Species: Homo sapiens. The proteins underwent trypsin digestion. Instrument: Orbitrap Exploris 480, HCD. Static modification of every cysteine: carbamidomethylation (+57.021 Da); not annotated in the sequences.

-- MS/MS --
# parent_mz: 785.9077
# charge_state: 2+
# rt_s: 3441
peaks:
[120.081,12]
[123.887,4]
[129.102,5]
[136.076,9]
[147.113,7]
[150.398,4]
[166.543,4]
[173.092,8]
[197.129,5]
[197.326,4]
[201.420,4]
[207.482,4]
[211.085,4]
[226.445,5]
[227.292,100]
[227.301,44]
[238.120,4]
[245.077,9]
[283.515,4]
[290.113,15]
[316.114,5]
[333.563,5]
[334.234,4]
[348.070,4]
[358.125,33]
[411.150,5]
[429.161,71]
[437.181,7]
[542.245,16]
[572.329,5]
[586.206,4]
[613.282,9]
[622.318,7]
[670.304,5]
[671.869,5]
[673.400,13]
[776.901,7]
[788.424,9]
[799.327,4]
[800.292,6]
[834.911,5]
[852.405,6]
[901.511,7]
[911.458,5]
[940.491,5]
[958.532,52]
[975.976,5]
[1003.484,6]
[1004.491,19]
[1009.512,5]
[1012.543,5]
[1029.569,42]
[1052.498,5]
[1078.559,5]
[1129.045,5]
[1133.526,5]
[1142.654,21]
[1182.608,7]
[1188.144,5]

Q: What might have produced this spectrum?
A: [Acetyl]-ADEALAGLDEGALRK
Confidence: 99%
Lower-ranked matches: nothing close

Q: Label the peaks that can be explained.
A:
429.161  b4
958.532  y9
1029.569  y10
358.125  b3
1142.654  y11
542.245  b5
673.400  y6
245.077  internal DE
613.282  b6
788.424  y7
147.113  y1
901.511  y8
776.901  prec-18^2
129.102  y1-18
411.150  b4-18
316.114  internal DEA
1012.543  y10-17
671.869  y13^2
670.304  b7

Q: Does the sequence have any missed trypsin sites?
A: The missed-cleavage count is 1, with no cut after R14.

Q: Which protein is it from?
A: Smoothelin (SMTN, P53814), residues 2 to 16.